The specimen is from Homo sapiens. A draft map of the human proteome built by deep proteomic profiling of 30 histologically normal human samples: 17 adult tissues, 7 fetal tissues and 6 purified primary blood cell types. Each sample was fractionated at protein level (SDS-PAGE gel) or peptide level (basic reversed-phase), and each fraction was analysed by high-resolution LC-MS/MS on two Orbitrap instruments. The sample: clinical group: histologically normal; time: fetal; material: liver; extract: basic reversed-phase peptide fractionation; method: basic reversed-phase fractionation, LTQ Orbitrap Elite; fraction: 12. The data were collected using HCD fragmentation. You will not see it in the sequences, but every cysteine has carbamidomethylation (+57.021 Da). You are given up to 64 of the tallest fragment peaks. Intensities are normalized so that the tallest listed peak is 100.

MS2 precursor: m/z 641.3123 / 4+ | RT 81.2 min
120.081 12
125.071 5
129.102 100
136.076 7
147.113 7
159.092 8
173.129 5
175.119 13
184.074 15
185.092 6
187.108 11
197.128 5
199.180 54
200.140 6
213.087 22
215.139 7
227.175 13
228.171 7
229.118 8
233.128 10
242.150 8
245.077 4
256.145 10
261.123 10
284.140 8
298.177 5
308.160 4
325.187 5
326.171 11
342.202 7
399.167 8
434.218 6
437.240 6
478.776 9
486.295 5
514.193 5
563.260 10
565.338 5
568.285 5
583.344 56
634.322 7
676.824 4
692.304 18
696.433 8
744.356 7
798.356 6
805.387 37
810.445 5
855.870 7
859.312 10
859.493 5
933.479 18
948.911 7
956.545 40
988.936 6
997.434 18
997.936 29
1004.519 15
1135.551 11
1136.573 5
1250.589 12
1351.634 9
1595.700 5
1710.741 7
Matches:
1. LLDVKPWDDETDMAKLEECVR 99%
Mods: only the fixed ones; Formula: C110H176N28O38S2; Cleavages seen: 16 of 20; Protein match: Elongation factor 1-beta (EEF1B2, P24534); Protein positions: 143-163; Protein's organism: Homo sapiens; Precursor neutral mass: 2561.220 Da; Residues the ladder does not order: V4-K5, D9-E10, C19-V20
Labelled peaks: {"y1": 175.119, "y3": 434.218, "y4": 563.260, "y5": 692.304, "y6": 805.387, "y7": 933.479, "y8": 1004.519, "y9": 1135.551, "y9++": 568.285, "y10": 1250.589, "y11": 1351.634, "y13": 1595.700, "y13++": 798.356, "y14": 1710.741, "y14++": 855.870, "y15++": 948.911, "y16++": 997.434, "b2": 227.175, "b3": 342.202, "a2": 199.180, "PWD internal": 399.167, "PWDD internal": 514.193, "imm. W": 159.092, "y16++ 13C": 997.936}